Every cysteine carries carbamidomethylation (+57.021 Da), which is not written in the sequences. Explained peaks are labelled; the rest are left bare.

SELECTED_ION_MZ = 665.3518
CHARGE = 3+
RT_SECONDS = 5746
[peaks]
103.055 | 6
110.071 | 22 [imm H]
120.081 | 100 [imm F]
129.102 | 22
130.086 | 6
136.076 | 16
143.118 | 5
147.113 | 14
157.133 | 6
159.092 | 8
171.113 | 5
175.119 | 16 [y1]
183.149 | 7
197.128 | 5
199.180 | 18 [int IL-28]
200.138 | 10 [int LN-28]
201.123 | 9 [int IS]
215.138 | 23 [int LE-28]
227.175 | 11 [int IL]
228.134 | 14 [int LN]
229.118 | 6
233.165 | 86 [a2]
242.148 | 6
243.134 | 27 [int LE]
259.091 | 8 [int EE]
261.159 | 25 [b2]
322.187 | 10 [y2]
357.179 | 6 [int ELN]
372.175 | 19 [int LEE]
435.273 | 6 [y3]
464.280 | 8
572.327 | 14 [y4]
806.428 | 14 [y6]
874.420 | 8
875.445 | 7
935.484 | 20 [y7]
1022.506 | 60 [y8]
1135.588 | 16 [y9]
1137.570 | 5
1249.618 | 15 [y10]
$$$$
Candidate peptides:
  FILEELNISESFHIFR: 99%
Modified residues: none | Monoisotopic mass: 1993.0309 Da | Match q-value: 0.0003 | Species: Homo sapiens | Order not fixed by the main ion series: F1-I2, L3-L6, S11-F12

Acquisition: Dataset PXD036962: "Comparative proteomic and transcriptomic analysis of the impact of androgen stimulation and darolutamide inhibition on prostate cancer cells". The sample comes from Homo sapiens. enzyme=trypsin. Note that the data were acquired on Q Exactive Plus with HCD fragmentation.